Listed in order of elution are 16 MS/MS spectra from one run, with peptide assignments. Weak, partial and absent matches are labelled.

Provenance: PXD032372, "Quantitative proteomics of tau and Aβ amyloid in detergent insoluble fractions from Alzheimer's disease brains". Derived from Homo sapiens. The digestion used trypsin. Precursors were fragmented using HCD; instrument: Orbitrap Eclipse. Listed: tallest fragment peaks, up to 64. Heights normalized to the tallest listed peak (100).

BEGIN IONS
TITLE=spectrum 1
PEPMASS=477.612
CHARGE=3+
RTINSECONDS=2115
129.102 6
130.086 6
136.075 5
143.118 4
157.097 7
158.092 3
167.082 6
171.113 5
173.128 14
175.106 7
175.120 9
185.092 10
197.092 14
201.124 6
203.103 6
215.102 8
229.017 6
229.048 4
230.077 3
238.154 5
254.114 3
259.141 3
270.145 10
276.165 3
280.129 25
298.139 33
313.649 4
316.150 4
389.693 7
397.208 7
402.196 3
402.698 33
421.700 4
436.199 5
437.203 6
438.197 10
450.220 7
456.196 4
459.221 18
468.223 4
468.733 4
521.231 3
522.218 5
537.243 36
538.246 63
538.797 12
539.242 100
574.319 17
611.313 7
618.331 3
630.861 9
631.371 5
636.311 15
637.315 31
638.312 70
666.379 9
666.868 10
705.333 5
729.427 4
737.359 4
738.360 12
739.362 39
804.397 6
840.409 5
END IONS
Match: VALAAGSPARPPPAR
Probability correct: 0.65
Annotation: [(175.12, "y1"), (538.80, "y11^2"), (574.32, "y12^2"), (630.86, "y13^2"), (666.38, "y14^2"), (171.11, "b2"), (158.09, "y1-NH3"), (143.12, "a2")]

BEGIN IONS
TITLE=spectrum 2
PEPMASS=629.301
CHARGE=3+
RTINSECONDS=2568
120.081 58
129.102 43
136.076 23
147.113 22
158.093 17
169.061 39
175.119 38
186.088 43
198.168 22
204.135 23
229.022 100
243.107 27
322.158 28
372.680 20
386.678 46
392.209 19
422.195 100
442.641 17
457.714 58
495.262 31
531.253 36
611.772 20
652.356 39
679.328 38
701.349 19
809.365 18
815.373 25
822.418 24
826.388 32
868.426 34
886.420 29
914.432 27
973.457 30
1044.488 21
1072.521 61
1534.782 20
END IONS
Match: no peptide assigned

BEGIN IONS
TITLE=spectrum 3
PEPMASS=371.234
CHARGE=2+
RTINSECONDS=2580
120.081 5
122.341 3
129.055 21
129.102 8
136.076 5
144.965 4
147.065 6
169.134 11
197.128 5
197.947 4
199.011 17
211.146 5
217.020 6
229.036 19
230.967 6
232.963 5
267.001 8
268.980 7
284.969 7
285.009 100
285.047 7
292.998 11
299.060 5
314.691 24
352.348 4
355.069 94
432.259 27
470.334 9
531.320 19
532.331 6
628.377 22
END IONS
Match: IPVSLGR
Probability correct: 0.50
Annotation: [(432.26, "y4"), (531.32, "y5"), (628.38, "y6"), (314.69, "y6^2"), (211.15, "b2")]

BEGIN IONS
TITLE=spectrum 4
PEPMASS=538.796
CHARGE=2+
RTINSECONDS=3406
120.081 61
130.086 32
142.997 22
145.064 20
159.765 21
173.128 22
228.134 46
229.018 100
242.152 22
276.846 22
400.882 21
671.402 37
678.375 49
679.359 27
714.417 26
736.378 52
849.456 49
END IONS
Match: LNIGGGGLGYR
Probability correct: 0.90
Annotation: [(679.36, "y7"), (736.38, "y8"), (849.46, "y9"), (228.13, "b2")]

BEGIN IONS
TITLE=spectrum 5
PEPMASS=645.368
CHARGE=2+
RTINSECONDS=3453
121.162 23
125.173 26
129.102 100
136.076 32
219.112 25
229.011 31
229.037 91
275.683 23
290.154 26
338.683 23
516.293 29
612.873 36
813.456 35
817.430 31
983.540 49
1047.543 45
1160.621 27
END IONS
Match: none found

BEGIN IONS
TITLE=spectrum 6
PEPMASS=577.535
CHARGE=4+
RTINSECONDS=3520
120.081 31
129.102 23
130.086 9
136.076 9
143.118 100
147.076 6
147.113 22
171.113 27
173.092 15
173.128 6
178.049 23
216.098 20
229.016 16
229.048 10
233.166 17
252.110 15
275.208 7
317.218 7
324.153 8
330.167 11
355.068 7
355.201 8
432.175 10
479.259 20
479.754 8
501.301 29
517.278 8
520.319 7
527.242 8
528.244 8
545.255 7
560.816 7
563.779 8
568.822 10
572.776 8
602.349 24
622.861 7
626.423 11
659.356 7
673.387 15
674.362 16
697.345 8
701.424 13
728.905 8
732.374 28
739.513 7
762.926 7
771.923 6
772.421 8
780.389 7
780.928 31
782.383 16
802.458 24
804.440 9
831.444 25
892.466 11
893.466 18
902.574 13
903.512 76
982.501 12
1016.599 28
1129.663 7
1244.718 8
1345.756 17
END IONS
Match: unknown

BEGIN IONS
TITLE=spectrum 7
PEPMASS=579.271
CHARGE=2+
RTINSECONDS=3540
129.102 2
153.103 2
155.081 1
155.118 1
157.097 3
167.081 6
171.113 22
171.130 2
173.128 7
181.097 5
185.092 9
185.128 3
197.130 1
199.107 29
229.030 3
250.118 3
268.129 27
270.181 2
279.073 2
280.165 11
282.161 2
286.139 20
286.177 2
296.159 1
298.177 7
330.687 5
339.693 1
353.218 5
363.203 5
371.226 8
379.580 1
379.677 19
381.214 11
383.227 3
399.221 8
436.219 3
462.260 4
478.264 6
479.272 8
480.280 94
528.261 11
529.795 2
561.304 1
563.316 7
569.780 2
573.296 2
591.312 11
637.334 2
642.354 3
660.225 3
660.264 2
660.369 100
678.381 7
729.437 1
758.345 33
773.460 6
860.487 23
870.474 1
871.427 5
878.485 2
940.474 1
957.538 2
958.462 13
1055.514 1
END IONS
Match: not identified

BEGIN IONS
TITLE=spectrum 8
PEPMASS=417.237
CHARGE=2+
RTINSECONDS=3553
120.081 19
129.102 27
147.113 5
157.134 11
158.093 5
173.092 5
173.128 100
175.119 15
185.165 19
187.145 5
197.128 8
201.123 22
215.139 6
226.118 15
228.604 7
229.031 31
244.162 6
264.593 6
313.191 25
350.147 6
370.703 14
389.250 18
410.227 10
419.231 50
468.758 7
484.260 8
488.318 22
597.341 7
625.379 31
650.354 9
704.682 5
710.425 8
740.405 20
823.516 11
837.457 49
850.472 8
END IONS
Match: no reliable match
Several fragments fit a peptide of similar m/z: SLLVPDHVITR (3+, m/z 417.25): y1 175.12, b2 201.12, y3 389.25, y4 488.32, y5 625.38, y6 740.41, y7 837.46

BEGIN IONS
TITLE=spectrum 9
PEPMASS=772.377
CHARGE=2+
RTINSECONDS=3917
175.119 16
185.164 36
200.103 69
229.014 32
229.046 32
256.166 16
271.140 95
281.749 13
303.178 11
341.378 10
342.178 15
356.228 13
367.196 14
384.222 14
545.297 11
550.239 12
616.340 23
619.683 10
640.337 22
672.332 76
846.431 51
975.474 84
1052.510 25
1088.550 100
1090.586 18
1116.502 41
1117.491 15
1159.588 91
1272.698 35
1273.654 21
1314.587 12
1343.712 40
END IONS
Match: unidentified
Several fragments fit a peptide of similar m/z: AQALAIETEAELQR (2+, m/z 771.91): y1 175.12, b2 200.10, b3 271.14, y2 303.18, b4 384.22, y5 616.34, y7 846.43, y8 975.47, y10 1159.59, y12 1343.71

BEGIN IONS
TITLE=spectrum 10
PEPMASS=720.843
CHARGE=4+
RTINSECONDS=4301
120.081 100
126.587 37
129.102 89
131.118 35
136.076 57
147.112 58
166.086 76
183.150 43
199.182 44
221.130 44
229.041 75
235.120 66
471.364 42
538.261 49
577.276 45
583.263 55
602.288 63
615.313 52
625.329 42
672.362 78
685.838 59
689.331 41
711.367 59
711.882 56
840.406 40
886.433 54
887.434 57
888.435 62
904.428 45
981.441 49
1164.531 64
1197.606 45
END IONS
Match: not identified

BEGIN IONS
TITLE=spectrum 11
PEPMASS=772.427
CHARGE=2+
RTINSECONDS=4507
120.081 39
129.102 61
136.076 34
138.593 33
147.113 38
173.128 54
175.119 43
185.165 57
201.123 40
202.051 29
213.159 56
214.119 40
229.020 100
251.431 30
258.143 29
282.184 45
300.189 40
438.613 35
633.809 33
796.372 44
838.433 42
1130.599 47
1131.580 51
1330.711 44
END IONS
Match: no reliable match

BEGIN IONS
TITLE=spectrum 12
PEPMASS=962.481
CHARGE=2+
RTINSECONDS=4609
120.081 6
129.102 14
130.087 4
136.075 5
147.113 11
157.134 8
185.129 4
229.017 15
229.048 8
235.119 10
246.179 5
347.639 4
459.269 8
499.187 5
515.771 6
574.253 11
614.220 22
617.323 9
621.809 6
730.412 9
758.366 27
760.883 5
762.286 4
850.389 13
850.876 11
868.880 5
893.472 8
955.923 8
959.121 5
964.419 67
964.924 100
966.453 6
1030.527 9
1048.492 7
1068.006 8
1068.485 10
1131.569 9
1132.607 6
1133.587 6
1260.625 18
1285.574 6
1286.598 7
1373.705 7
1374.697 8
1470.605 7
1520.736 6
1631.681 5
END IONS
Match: unknown

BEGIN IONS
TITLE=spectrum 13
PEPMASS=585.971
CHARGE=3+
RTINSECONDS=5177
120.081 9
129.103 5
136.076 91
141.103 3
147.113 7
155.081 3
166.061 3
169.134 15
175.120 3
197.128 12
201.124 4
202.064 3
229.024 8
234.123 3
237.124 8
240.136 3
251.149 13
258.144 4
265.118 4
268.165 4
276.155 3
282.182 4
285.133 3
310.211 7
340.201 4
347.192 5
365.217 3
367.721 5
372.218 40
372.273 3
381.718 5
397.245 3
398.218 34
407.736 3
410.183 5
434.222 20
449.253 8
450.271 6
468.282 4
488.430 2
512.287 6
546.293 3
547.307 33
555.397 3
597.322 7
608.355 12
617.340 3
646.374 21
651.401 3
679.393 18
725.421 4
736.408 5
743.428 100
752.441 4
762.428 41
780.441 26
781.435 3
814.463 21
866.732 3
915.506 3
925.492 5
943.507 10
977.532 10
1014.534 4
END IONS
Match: unassigned
Several fragments fit a peptide of similar m/z: IHFPLATYAPVISAEK (3+, m/z 586.33): y1 147.11, b2 251.15, y2 276.16, y3 347.19, b3 398.22, y4 434.22, y5 547.31, b5 608.36, y6 646.37, b6 679.39, y7 743.43, b7 780.44, y8 814.46, b8 943.51, y9 977.53, b9 1014.53

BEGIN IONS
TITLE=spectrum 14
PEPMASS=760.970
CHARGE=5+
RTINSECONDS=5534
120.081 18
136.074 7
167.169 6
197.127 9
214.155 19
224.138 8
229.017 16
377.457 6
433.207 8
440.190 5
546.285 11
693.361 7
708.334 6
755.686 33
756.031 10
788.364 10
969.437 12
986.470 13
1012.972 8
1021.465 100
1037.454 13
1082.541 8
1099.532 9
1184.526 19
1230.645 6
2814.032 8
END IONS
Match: not identified

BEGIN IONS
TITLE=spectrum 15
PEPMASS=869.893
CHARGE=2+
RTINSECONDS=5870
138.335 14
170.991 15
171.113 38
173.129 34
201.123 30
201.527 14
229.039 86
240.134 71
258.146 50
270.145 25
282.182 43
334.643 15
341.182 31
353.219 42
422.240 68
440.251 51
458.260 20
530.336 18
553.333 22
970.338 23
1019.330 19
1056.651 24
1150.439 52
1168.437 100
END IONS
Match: unidentified

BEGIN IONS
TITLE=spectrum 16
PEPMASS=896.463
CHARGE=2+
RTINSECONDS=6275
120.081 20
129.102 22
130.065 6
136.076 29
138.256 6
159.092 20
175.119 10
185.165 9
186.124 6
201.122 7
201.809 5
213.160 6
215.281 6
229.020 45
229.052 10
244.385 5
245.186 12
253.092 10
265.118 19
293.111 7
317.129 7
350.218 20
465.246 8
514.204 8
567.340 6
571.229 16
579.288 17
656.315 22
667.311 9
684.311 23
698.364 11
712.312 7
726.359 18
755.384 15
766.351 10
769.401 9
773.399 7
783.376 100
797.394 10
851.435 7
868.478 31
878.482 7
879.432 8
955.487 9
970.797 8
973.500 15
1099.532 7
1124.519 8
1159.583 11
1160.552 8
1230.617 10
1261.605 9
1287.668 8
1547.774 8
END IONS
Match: no confident match